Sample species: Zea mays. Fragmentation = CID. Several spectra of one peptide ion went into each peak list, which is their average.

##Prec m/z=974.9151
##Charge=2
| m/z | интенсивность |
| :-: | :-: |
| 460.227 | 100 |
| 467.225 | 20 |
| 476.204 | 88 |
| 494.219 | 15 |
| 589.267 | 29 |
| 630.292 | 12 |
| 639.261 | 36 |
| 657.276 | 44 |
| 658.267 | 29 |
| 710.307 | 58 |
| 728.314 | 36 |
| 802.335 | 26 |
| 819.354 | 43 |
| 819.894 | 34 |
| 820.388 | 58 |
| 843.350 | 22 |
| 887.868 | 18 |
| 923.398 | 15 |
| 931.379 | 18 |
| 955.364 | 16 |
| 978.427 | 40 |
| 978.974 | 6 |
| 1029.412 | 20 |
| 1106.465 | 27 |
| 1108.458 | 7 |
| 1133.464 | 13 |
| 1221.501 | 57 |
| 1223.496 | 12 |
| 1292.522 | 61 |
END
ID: SSATFYADEGTTEEPMGR (99%)
Molecular formula: C81H121N21O33S
Calculated monoisotopic mass: 1947.8156 Da
Peak annotations: y4 460.23, b5-H2O 476.20, b5 494.22, y5 589.27, b6-H2O 639.26, b6 657.28, b7-H2O 710.31, b7 728.31, y7-NH3 802.34, y7 819.35, b8 843.35, y16++ 887.87, y17++ 931.38, b10 1029.41, y10 1106.47, y11 1221.50, y12 1292.52